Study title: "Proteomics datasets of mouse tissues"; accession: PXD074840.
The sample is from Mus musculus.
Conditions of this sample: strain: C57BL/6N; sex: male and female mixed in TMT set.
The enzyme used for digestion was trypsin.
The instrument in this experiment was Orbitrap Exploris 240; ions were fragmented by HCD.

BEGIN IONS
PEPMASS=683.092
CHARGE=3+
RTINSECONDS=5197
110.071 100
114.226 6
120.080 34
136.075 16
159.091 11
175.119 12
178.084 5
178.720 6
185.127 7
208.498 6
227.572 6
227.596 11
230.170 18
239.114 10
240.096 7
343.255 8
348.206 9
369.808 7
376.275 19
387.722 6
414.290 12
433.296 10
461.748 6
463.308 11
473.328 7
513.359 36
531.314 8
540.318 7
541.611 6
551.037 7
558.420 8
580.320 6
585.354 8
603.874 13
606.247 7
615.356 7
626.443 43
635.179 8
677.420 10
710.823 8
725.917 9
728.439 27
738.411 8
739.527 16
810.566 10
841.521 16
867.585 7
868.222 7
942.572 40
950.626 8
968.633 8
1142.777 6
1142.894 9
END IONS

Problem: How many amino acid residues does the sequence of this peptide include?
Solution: 17 amino acid residues.

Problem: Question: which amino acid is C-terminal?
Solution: It is arginine (R).

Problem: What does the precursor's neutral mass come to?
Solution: 2046.254 Da. Working: subtract the proton mass 1.00728 from the m/z, then multiply by 3.

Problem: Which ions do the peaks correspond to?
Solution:
ion	m/z
y1+	175.119
y5+	615.356
y6+	728.439
y7+	841.521
y8+	942.572
y9++	540.318
b1+	343.255
b2+	414.290
b3+	513.359
b4+	626.443
b5+	739.527
b6+	810.566
b7+	867.585
b8+	968.633
b10++	603.874
y9-H2O++	531.314
b8-H2O+	950.626
precursor-NH3+++	677.420
int. LA	185.127
int. TH	239.114
imm H	110.071
cleaved tag	230.170

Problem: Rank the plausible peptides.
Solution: [TMT6plex]-LAVLLAGTHTLLQQALR
P(correct): 99%

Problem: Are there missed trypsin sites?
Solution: No.

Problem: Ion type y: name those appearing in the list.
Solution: y1, y5, y6, y7, y8 and y9.

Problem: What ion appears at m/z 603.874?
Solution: For m/z 603.874, the assignment is b10++: the first 10 residues (LAVLLAGTHT), charge 2+.

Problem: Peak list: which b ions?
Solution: b1, b2, b3, b4, b5, b6, b7, b8 and b10.